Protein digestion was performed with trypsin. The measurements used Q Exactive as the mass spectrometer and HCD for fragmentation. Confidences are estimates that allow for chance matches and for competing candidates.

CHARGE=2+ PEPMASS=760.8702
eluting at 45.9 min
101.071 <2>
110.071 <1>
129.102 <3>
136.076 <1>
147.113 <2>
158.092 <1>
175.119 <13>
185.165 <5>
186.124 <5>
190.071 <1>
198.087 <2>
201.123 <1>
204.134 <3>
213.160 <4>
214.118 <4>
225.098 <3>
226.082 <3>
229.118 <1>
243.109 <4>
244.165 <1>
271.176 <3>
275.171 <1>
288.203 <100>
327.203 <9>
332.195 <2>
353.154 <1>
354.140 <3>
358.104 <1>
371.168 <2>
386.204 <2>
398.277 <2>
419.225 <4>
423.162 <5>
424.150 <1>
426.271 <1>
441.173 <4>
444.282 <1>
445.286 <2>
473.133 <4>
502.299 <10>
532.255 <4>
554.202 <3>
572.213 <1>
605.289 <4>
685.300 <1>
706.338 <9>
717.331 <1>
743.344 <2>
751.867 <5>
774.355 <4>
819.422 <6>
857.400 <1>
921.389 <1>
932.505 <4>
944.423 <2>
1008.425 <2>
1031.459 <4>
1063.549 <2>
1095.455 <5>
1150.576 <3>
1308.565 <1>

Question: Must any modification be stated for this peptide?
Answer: Yes: oxidation on M7.

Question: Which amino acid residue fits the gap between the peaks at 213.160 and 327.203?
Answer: The spacing of 114.043 matches asparagine (N), whose residue mass is 114.043.

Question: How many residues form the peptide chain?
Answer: Residue count: 15.

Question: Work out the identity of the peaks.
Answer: 158.092 [y1-NH3], 175.119 [y1], 185.165 [a2], 213.160 [b2], 243.109 [int(GGGA)], 327.203 [b3], 398.277 [a4], 426.271 [b4], 532.255 [y4], 717.331 [y7], 774.355 [y8], 921.389 [y9], 944.423 [y10-CH4SO], 1008.425 [y10], 1031.459 [y11-CH4SO], 1095.455 [y11], 1308.565 [y13]

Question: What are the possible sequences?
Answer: LVNVSSM[Oxidation]GGGAPMER
Est. probability: 90%

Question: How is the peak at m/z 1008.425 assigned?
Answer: m/z 1008.425 is identified as y10, representing the last 10 residues (SMGGGAPMER), charge 1+.

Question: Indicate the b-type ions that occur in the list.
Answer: b2, b3 and b4.

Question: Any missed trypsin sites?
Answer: Missed cleavages: none.

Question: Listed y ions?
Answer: y1, y4, y7, y8, y9, y10, y11 and y13.